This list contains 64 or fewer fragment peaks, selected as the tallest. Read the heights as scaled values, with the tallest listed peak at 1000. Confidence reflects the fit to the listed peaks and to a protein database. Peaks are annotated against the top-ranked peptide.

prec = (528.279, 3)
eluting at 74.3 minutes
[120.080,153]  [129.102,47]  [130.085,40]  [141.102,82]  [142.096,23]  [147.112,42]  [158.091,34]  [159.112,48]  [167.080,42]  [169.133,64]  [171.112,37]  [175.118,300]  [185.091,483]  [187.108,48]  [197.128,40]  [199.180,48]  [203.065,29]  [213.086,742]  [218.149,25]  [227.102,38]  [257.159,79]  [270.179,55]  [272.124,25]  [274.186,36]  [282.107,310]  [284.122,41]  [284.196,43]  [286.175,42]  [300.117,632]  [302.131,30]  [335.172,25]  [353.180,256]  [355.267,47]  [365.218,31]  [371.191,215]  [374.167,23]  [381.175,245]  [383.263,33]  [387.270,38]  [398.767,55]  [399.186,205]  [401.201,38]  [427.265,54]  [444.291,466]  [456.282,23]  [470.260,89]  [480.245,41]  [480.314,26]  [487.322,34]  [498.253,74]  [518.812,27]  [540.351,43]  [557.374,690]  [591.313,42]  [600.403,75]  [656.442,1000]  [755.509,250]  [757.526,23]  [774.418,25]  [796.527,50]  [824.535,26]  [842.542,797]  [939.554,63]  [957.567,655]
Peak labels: 120.080 [imm. F], 199.180 [a(2)], 129.102 [y(1)-H2O], 147.112 [y(1)], 591.313 [y(5)], 130.085 [y(1)-NH3], 365.218 [y(3)], 218.149 [y(2)], 774.418 [b(6)]
Best match: LLDRFEAFPEFAK
Estimated probability: 90%
Could also be: none
PTMs: none
Molecular formula: C76H111N17O20
Calculated mass: 1581.8191 Da
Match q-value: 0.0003
Precursor neutral mass: 1581.815 Da

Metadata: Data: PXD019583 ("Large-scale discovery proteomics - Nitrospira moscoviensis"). The specimen is from Nitrospira moscoviensis. Recorded for this sample: run type: fraction series; strain: M-1; genome: NZ_CP011801.1; material: cells; medium: NOB mineral salts medium with nitrite; setting: membrane bioreactor, steady state; extract: soluble protein fraction, high pH reversed-phase fractionated; fraction: high pH fraction 7. Protein digestion was performed with trypsin. Source instrument: Q Exactive.